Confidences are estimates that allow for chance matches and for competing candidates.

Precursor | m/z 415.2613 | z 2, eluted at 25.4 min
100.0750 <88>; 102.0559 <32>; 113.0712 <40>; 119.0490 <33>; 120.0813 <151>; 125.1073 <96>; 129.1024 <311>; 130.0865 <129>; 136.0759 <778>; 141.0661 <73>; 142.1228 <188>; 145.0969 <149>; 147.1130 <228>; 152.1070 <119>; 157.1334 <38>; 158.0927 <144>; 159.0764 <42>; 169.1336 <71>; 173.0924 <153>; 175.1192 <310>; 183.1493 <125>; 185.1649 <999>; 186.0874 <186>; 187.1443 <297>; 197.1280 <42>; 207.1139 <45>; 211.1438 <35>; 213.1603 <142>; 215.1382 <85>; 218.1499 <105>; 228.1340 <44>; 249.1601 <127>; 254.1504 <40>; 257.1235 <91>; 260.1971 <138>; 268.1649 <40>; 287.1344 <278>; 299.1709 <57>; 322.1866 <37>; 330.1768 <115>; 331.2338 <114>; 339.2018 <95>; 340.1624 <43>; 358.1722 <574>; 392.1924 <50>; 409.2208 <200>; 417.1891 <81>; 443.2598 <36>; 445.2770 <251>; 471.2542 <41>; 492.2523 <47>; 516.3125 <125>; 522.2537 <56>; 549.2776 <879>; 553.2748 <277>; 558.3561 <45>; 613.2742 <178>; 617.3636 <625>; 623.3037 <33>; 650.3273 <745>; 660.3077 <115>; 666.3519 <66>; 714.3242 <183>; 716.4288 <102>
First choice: LVTANAIK, probability 98%
Mods: none
Cleavages seen: 7 of 7
Observed mass: 828.508 Da
Ions assigned:
185.1649 a_2
617.3636 y_6
358.1722 TANA internal
129.1024 y_1-H2O
287.1344 TAN internal
445.2770 y_4
147.1130 y_1
213.1603 b_2
260.1971 y_2
130.0865 y_1-NH3
516.3125 y_5
331.2338 y_3
716.4288 y_7
257.1235 ANA internal
299.1709 NAI internal

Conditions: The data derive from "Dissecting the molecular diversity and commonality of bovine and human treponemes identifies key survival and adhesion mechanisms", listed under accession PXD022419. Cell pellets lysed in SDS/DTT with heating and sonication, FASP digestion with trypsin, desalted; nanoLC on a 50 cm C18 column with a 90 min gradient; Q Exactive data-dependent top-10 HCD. Recorded for this sample: organism: Treponema pedis; material: cell pellet. Digestion protease: trypsin. The spectra were recorded on Q Exactive.